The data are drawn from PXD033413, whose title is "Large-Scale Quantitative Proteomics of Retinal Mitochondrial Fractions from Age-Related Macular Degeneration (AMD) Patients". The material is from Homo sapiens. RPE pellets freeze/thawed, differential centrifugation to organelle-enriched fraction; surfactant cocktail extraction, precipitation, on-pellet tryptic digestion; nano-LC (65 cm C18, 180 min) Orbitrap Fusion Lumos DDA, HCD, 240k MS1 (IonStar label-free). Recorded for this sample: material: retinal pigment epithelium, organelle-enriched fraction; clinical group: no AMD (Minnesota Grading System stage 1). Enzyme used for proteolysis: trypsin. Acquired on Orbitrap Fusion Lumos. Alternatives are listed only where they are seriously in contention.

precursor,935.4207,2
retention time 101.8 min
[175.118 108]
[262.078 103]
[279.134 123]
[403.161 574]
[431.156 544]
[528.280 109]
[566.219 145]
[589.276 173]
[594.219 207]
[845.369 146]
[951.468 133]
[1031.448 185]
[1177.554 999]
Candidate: [Gln->pyro-Glu]-QGDFYVPEMKETEWK 0.90
Mods: cyclisation to pyroglutamate on the N-terminus
Molecular formula: C86H120N18O27S
Precursor mass error: -1.2 ppm
Matched intensity: 74%
Bond coverage: 4 of 14
Protein match: Testis-expressed protein 264 (TEX264, Q9Y6I9)
Precursor neutral mass: 1868.827 Da
Order not fixed by the main ion series: Q1-F4, P7-E8, M9-K15
Assigned peaks: a4 403.16, b4 431.16, y9(2+) 589.28, b5 594.22, y7 951.47, y9 1177.55